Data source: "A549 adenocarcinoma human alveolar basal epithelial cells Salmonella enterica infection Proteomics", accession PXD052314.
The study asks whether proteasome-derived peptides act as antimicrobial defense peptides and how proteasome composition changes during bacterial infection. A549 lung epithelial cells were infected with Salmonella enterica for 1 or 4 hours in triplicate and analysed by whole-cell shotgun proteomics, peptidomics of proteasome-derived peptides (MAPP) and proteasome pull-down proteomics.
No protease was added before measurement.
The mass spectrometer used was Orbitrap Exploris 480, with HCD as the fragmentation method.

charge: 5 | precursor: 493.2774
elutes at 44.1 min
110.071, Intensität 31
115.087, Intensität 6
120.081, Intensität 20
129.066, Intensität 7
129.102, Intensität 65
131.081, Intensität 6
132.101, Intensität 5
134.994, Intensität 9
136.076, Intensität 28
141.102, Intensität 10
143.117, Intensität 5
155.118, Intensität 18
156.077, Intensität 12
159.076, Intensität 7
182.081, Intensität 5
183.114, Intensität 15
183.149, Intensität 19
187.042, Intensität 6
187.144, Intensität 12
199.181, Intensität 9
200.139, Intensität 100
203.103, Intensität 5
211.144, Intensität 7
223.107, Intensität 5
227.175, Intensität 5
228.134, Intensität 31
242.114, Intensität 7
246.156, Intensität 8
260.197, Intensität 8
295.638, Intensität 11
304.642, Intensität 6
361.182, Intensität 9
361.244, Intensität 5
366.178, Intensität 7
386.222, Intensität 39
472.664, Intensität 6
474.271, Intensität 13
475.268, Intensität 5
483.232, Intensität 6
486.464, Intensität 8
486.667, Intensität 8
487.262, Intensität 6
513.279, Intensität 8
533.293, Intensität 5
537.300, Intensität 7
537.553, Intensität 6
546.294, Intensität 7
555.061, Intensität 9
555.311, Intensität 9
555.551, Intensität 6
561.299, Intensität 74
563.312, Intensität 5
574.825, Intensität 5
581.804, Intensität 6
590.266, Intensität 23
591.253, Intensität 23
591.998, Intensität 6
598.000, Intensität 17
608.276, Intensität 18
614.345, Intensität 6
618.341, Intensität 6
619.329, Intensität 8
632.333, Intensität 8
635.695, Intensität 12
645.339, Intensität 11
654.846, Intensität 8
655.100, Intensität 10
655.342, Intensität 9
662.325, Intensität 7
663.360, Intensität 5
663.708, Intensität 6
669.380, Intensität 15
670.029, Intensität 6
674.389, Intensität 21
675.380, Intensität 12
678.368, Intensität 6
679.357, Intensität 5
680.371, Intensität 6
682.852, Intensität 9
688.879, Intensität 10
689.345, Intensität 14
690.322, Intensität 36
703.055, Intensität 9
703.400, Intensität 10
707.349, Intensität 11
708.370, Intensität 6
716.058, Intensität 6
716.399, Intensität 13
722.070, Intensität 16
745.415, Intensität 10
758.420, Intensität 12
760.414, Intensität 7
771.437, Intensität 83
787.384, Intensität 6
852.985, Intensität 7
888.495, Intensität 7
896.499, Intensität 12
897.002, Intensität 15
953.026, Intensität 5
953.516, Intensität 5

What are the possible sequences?
NIAGTTLSSKLLTHHKDHFTKL
P(correct): 99%

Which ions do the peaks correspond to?
110.071: imm H
120.081: imm F
132.101: y1
200.139: a2
228.134: b2
260.197: y2
361.244: y3
487.262: b10^2
513.279: y8^2
581.804: y9^2
598.000: y15^3
632.333: y10^2
635.695: y16^3
669.380: y17^3
680.371: y11-17^2
688.879: y11^2
703.055: y18^3
722.070: y19^3
745.415: y12^2
852.985: y14^2
888.495: y7
896.499: y15^2
897.002: y15^2 isotope
953.026: y16^2

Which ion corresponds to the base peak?
The annotation at m/z 200.139 is a2, which stands for the first 2 residues (NI), charge 1+, minus CO.